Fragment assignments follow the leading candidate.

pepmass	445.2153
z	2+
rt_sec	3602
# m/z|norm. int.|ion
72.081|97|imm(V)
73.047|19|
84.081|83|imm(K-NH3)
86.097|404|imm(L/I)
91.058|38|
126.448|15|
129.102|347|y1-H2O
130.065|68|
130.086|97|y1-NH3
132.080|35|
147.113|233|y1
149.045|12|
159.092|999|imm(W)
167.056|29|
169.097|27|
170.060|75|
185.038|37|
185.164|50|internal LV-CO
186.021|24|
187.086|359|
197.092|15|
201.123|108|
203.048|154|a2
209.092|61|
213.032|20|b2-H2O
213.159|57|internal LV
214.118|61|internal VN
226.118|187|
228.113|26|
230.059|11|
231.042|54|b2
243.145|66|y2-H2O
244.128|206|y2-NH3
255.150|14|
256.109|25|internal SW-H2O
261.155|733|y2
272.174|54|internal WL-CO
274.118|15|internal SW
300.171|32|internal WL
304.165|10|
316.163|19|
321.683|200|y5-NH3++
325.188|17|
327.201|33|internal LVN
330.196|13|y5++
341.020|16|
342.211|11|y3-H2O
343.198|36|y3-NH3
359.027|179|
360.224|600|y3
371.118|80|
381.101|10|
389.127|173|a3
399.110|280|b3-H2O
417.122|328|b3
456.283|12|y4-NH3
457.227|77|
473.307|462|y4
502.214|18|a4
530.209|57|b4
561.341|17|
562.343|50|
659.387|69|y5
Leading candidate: C(pyrocam)SWLVNK - 75%

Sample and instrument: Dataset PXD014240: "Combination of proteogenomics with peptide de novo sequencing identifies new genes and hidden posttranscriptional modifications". The sample originates from Sordaria macrospora. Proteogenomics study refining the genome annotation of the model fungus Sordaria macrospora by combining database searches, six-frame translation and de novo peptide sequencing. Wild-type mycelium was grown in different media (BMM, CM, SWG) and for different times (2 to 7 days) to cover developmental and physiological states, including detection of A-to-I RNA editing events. Enzymatic digestion was performed using trypsin.